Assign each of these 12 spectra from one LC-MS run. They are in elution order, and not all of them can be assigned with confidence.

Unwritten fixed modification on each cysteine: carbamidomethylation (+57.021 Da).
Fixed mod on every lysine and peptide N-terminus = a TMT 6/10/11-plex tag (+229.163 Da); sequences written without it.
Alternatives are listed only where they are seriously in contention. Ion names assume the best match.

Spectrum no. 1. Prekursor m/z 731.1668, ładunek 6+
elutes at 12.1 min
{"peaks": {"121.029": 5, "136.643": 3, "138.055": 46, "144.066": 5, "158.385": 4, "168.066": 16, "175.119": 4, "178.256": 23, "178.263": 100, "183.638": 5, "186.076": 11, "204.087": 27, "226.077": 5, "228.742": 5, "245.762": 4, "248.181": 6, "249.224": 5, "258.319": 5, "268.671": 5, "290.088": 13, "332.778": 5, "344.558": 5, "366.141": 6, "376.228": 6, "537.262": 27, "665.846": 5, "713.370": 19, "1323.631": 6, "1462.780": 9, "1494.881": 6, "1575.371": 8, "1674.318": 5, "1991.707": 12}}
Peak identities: none made
Call: not identified

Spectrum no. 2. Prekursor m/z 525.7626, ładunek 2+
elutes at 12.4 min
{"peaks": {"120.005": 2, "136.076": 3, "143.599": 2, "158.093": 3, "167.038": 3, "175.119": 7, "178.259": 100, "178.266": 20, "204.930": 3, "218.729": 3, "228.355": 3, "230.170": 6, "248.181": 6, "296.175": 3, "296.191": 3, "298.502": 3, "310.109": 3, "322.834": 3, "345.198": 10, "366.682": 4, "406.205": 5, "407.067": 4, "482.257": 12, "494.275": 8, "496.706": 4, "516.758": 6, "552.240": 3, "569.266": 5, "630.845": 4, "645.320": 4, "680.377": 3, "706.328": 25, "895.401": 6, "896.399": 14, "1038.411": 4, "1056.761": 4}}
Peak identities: {"706.328": "y6", "482.257": "b2", "345.198": "b1", "175.119": "y1", "230.170": "intact tag", "516.758": "prec-H2O^2", "569.266": "y5", "406.205": "y4", "645.320": "b3", "366.682": "b4^2", "552.240": "y5-NH3", "158.093": "y1-NH3", "136.076": "imm Y"}
Call: DHYSGSR
P(correct): 80%
Next best: none found

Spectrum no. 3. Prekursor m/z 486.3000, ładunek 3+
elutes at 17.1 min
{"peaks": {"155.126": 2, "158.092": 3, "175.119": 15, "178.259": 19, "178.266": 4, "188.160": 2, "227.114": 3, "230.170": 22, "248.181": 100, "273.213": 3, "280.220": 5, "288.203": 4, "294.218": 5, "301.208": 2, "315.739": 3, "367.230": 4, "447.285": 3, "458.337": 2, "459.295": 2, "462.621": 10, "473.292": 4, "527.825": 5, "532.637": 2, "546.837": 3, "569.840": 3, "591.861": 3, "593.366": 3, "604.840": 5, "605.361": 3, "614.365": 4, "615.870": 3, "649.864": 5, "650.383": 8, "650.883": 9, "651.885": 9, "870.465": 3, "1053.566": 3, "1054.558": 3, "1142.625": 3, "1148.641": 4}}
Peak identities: none made
Call: unknown

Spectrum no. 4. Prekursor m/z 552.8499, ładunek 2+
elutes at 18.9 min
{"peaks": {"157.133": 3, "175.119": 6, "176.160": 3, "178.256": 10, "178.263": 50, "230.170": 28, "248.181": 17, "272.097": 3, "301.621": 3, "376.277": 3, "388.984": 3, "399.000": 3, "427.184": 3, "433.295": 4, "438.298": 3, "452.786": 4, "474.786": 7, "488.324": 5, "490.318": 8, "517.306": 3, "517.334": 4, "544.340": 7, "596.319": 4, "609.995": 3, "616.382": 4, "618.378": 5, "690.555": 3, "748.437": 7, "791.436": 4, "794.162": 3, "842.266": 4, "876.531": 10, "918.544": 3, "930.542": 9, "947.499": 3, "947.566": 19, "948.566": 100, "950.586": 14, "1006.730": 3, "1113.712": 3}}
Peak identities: none made
Call: none found

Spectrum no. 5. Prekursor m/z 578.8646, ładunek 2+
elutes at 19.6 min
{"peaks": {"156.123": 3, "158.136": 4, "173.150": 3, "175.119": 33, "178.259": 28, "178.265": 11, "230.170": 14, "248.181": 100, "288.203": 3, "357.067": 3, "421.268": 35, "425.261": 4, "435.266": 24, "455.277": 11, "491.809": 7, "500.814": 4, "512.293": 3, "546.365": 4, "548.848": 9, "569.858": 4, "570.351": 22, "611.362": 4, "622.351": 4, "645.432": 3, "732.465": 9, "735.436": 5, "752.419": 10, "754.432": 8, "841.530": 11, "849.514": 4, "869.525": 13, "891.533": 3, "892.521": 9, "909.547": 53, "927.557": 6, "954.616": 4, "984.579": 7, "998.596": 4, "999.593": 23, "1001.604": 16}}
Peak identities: none made
Call: unknown

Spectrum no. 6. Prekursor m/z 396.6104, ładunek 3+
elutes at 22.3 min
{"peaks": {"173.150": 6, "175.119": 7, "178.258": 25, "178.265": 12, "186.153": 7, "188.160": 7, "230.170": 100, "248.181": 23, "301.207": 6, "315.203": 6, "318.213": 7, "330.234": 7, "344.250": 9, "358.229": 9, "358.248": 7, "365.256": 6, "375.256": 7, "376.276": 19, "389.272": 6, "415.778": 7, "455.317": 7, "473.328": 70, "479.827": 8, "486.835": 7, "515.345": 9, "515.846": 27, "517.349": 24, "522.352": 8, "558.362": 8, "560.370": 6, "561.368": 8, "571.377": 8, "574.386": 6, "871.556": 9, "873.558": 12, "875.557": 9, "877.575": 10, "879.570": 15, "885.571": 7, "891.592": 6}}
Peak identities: none made
Call: unknown

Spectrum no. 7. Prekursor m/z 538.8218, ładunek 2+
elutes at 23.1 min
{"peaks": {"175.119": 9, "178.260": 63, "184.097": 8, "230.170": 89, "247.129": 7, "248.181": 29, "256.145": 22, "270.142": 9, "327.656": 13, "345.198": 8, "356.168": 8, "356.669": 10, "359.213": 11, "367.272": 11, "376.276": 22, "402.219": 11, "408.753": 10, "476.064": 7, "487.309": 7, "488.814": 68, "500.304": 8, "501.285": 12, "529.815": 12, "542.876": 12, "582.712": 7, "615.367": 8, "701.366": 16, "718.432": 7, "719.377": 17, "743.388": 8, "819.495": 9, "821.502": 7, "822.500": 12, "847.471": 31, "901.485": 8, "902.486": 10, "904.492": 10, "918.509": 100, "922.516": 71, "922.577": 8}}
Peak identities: none made
Call: unknown

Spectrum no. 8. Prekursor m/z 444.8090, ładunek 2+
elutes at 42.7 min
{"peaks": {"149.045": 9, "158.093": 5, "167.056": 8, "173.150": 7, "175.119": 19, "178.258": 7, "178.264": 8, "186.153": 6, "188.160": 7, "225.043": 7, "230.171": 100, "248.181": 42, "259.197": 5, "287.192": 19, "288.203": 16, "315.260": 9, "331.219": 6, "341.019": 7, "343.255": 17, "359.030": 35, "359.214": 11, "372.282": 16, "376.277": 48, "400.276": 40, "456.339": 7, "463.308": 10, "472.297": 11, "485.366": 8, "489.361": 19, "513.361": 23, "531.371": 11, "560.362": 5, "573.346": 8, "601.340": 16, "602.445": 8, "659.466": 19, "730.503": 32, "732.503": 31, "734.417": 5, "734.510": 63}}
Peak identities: none made
Call: unknown

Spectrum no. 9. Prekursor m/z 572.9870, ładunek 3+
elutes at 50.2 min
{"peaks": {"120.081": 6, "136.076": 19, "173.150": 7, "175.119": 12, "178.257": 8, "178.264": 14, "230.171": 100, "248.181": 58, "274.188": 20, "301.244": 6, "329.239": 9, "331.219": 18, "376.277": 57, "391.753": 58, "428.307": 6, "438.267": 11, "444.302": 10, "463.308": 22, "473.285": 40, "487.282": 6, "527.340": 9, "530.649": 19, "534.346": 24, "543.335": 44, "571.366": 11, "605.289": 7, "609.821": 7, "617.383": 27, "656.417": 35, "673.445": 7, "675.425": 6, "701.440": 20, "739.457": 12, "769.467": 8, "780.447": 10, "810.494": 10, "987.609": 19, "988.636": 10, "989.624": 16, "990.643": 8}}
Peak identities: none made
Call: unassigned

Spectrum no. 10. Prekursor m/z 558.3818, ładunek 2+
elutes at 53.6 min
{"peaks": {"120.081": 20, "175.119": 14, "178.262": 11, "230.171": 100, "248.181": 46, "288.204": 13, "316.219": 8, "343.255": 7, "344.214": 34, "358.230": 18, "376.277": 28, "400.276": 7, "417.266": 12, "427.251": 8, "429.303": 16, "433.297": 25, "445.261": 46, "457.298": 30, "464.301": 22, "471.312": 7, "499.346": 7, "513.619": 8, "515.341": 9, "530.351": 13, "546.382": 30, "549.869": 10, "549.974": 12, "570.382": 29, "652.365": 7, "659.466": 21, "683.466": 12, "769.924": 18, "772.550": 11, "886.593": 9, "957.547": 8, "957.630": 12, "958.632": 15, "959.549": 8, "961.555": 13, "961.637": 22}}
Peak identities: {"230.171": "intact tag", "546.382": "y3", "570.382": "b4", "376.277": "y1", "433.297": "y2", "358.230": "b2", "683.466": "b5", "549.869": "prec-NH3^2", "471.312": "b3"}
Call: AGLVIGK
P(correct): 70%
Next best: none found

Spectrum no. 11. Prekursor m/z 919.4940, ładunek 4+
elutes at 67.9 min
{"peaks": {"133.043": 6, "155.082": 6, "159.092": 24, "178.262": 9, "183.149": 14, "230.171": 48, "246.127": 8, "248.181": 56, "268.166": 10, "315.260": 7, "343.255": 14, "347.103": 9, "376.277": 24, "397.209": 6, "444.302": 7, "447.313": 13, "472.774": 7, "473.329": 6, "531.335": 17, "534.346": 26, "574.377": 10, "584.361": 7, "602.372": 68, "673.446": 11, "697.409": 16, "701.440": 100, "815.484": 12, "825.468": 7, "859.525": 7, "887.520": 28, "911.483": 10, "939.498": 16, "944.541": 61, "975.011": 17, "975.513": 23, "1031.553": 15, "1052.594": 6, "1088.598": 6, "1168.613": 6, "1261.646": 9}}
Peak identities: none made
Call: unknown

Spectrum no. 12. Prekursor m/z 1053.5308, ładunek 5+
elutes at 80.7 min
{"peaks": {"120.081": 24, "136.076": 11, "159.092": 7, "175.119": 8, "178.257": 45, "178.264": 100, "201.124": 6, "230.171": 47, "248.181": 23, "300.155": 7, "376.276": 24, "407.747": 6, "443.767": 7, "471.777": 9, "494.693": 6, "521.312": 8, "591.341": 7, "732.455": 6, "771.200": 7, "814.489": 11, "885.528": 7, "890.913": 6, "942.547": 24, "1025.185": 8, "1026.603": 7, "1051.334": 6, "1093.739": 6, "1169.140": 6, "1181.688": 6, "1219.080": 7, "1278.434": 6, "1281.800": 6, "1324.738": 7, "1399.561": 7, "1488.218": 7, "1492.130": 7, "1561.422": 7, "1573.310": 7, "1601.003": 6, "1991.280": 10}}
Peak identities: none made
Call: none found

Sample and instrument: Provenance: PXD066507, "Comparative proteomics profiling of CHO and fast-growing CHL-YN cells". This sample is of Cricetulus griseus origin. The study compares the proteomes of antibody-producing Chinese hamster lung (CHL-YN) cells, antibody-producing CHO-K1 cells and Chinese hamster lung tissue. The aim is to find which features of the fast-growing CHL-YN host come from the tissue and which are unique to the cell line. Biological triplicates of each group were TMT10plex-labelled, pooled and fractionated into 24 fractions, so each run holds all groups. The sample: tmt channels: CHO-K1-IgG cells, CHL-YN-IgG cells, lung tissue (triplicates); fraction: 24. Digestion was done with trypsin. The spectra come from Orbitrap Fusion Lumos, and fragmentation was by HCD.